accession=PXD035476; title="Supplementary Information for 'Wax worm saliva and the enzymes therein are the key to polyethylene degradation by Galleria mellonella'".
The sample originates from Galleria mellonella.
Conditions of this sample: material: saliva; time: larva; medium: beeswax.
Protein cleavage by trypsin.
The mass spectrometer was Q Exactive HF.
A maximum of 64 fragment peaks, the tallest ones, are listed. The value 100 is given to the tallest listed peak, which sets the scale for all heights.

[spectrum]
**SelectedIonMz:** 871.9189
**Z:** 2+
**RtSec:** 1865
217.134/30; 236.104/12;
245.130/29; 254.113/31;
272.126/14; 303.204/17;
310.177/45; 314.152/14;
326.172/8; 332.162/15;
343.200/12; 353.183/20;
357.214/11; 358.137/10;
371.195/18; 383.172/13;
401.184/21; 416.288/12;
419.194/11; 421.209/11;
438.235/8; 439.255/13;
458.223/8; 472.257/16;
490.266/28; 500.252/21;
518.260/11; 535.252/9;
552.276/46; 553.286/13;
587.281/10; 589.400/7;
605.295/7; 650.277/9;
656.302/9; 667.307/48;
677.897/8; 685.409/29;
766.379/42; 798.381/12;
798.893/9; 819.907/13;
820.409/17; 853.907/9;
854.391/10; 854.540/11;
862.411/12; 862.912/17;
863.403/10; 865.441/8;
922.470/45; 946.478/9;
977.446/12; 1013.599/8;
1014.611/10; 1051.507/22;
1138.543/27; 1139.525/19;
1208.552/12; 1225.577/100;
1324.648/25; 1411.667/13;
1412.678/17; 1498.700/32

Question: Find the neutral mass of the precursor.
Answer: Applying (m/z − 1.00728) × 2 yields 1741.823 Da.

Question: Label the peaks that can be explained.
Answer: 310.177 = y2; 438.235 = y3; 552.276 = y4; 667.307 = y5; 766.379 = y6; 865.441 = y7; 922.470 = y8; 1051.507 = y9; 1138.543 = y10; 1225.577 = y11; 1324.648 = y12; 1411.667 = y13; 1498.700 = y14; 798.381 = y15(2+); 245.130 = b2; 332.162 = b3; 419.194 = b4; 518.260 = b5; 605.295 = b6; 977.446 = b10; 421.209 = y3-NH3; 535.252 = y4-NH3; 650.277 = y5-NH3; 1208.552 = y11-NH3; 314.152 = b3-H2O; 401.184 = b4-H2O; 500.252 = b5-H2O; 587.281 = b6-H2O; 217.134 = a2; 490.266 = a5; 862.912 = precursor-H2O(2+); 863.403 = precursor-NH3(2+); 254.113 = int(PSS-H2O); 272.126 = int(PSS); 358.137 = int(DNQ); 371.195 = int(PSSV); 458.223 = int(PSSVS); 1412.678 = y13+i

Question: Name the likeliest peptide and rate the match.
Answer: FPSSVSSEGVVDNQYK
P(correct): 99%

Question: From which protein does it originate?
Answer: Uncharacterized protein LOC113516465 (LOC113516465, A0A6J1WNJ3), residues 70 to 85 (not unique: other genes encoding it, 1).

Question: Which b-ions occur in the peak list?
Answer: b2, b3, b4, b5, b6 and b10.